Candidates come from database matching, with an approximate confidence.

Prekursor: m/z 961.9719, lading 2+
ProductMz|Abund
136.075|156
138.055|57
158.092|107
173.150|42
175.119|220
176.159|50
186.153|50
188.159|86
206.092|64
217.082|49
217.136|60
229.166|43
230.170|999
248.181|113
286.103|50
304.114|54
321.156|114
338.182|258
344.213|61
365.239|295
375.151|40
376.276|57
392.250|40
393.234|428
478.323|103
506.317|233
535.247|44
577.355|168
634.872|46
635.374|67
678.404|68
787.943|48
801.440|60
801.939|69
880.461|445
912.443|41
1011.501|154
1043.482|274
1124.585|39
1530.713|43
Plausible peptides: {"[TMT6plex]-YLATSDMLASSSEYR": "almost certain"}
Modified residues: a TMT 6/10/11-plex tag on the N-terminus; Formula: C80[13C]4H132N19[15N]O29S; Precursor error: -0.1 ppm; Intensity explained: 80%; Backbone bonds with an ion: 9 of 14; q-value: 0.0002
Fragment assignments: 136.075 imm Y; 158.092 y1-NH3; 175.119 y1; 217.082 SE internal; 230.170 intact tag; 286.103 TSD-H2O internal; 304.114 TSD internal; 321.156 y2-NH3; 338.182 y2; 365.239 a1; 375.151 ATSD internal; 393.234 b1; 478.323 a2; 506.317 b2; 577.355 b3; 678.404 b4; 880.461 b6; 912.443 y8; 1011.501 b7; 1043.482 y9; 1124.585 b8; 1530.713 y14

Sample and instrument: Taxonomy: Rattus norvegicus. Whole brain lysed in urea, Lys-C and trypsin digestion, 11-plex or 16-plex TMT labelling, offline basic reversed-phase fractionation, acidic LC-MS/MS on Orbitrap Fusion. Sample details: material: whole brain. The enzyme used for digestion was trypsin. Spectra were recorded on Orbitrap Fusion using HCD fragmentation.